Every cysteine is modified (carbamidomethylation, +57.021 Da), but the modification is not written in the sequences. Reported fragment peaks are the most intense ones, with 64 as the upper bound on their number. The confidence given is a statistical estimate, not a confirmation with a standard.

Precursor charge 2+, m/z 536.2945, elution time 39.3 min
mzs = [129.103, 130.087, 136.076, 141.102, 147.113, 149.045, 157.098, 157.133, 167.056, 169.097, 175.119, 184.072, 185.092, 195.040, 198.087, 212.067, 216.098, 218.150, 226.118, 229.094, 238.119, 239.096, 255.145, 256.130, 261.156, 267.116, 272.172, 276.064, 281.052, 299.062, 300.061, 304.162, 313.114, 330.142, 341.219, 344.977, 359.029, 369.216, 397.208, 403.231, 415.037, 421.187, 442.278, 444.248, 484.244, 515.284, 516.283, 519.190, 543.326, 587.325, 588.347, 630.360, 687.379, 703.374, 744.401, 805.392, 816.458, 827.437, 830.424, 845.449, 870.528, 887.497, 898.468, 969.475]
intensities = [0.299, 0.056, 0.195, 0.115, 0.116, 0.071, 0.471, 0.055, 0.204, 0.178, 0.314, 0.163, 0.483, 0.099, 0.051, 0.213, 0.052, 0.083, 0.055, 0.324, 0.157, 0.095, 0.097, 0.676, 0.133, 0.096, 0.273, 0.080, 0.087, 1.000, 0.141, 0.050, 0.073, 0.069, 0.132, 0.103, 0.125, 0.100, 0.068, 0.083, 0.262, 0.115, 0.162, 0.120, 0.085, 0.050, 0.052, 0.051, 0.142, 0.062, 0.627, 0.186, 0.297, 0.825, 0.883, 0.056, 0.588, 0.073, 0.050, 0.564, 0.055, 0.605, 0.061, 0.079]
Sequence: SPALDGKVER - 99%
Elemental formula: C45H78N14O16
Mass error: +2.3 ppm
Share of listed intensity explained: 41%
Cleavages seen: 7 of 9
Neutral mass: 1070.574 Da
Order not fixed by the main ion series: S1-P2, G6-K7
Labelled peaks: 157.10 a2 | 175.12 y1 | 185.09 b2 | 238.12 b3-H2O | 256.13 b3 | 304.16 y2 | 341.22 a4 | 369.22 b4 | 397.21 int PALD | 403.23 y3 | 444.25 y8++ | 484.24 b5 | 588.35 y5 | 703.37 y6 | 816.46 y7 | 887.50 y8

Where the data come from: Source species: Homo sapiens. Recorded for this sample: strain: HEK293T; material: cells; method: Q Exactive, data-dependent MS/MS. Digested with trypsin. Ion dissociation was performed by HCD.